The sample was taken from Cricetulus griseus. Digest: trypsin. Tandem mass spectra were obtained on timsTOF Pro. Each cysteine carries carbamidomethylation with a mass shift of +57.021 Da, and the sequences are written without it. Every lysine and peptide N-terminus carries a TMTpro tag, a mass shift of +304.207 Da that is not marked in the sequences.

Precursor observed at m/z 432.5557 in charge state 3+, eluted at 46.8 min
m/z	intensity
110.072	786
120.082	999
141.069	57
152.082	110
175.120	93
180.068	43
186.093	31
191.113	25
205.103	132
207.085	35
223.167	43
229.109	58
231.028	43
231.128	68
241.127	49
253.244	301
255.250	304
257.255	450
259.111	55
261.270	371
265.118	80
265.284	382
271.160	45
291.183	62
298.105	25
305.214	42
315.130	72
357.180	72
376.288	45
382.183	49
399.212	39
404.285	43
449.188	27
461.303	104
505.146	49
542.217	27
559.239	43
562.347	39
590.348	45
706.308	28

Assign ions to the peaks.
175.120,y1
399.212,y3
559.239,y4
706.308,y5
404.285,b1
461.303,b2
590.348,b3
382.183,y3-NH3
542.217,y4-NH3
376.288,a1
562.347,a3
110.072,H immonium
120.082,F immonium
305.214,cleaved tag

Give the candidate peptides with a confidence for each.
VGEFCHSR
Confidence in the match: 99%

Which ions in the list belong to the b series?
b1, b2 and b3.

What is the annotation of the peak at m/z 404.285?
m/z 404.285 represents b1, namely the first residue (V), charge 1+.

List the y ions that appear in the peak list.
y1, y3, y4 and y5.